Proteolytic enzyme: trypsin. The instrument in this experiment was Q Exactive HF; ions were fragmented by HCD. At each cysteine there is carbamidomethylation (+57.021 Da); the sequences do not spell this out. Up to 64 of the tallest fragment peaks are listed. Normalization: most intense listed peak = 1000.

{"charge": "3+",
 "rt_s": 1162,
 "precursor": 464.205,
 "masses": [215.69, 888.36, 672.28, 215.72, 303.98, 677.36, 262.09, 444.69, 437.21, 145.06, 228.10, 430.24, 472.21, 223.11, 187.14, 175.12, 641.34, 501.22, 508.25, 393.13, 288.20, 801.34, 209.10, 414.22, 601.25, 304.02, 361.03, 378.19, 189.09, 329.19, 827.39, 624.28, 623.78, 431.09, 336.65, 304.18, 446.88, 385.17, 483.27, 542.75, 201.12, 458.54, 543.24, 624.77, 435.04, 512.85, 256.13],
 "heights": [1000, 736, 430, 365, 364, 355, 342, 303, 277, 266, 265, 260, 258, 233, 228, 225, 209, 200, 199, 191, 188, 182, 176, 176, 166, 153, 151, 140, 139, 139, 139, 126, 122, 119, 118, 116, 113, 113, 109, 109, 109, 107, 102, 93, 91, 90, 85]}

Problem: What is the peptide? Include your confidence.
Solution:
1) GSGSTISEAECHR, probability 0.99

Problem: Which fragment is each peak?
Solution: 145.06 [b2], 175.12 [y1], 228.10 [y3-17^2], 336.65 [y5^2], 444.69 [y7^2], 458.54 [precursor-17^3], 472.21 [y3], 501.22 [y8^2], 542.75 [y9-18^2], 543.24 [y9-17^2], 601.25 [y4], 623.78 [y11^2], 624.28 [y11^2 13C], 672.28 [y5], 801.34 [y6], 888.36 [y7]